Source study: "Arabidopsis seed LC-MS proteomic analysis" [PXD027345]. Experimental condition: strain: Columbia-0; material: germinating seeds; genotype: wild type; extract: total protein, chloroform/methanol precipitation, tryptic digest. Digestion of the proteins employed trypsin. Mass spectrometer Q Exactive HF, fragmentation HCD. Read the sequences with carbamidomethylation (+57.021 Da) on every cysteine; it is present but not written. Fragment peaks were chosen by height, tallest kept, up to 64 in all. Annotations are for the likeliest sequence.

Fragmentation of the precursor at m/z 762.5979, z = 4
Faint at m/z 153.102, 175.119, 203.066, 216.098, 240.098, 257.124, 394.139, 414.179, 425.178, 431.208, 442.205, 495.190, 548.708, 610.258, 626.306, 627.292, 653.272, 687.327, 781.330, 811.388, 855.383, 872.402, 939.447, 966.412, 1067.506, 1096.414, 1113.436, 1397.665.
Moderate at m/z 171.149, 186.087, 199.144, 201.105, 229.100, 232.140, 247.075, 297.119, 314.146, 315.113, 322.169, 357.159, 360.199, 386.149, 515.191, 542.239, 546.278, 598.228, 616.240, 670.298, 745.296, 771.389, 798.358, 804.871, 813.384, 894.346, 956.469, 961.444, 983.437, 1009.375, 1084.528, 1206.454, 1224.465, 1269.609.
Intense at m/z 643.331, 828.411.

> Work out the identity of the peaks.
175.119 -> y_1, 232.140 -> y_2, 360.199 -> y_3, 546.278 -> y_4, 643.331 -> y_5, 322.169 -> y_5++, 771.389 -> y_6, 828.411 -> y_7, 956.469 -> y_8, 1084.528 -> y_9, 1269.609 -> y_11, 1397.665 -> y_12, 813.384 -> y_14++, 199.144 -> b_2, 961.444 -> b_9, 626.306 -> y_5-NH3, 811.388 -> y_7-NH3, 939.447 -> y_8-NH3, 1067.506 -> y_9-NH3, 804.871 -> y_14-NH3++, 171.149 -> a_2, 186.087 -> int. QG, 201.105 -> int. PM-CO, 203.066 -> int. DS, 216.098 -> int. SQ, 229.100 -> int. PM, 247.075 -> int. MD, 257.124 -> int. QQ, 314.146 -> int. QGQ, 315.113 -> int. PGC, 357.159 -> int. QPM, 386.149 -> int. PGCA, 414.179 -> int. VPGC, 442.205 -> int. QGQQ, 495.190 -> int. TFMD, 515.191 -> int. PGCAE, 542.239 -> int. PMQGQ, 616.240 -> int. PGCAET, 670.298 -> int. PMQGQQ

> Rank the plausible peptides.
VVPGCAETFMDSQPMQGQQQGQPWQGR - secure, 99%

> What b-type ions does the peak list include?
b2 and b9.

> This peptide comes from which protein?
12S seed storage protein CRC (CRC, Q96318), residues 109 to 135 (shared; other genes: 2).

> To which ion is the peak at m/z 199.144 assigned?
Peak m/z 199.144 -> b_2: the first 2 residues (VV), charge 1+.

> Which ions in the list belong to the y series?
y1, y2, y3, y4, y5, y6, y7, y8, y9, y11, y12 and y14.